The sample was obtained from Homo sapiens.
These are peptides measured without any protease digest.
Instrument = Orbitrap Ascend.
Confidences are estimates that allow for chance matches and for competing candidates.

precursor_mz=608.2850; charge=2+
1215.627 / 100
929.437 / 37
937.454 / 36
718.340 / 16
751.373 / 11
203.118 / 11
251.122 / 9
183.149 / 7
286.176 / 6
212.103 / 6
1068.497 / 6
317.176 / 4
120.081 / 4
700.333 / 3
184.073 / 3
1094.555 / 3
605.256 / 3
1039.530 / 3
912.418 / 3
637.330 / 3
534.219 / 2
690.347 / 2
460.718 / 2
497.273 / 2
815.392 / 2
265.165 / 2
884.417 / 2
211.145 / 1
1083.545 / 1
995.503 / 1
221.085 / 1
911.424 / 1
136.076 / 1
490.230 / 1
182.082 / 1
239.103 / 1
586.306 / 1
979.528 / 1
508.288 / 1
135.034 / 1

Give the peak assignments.
m/z 182.082: y1
m/z 239.103: y2
m/z 508.288: y4
m/z 637.330: y5
m/z 751.373: y6
m/z 937.454: y7
m/z 1068.497: y8
m/z 460.718: y7-NH3++
m/z 251.122: a2
m/z 120.081: imm. F
m/z 136.076: imm. Y

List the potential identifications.
  FMWNERLGY, firm

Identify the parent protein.
Creatine kinase S-type, mitochondrial (CKMT2, P17540), residues 305 to 313 (other genes whose proteins hold it: 1).

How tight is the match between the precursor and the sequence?
The calculated value is m/z 608.2844, and the resulting error is +1.0 ppm.

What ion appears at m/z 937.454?
It is y7 at m/z 937.454: the last 7 residues (WNERLGY), charge 1+.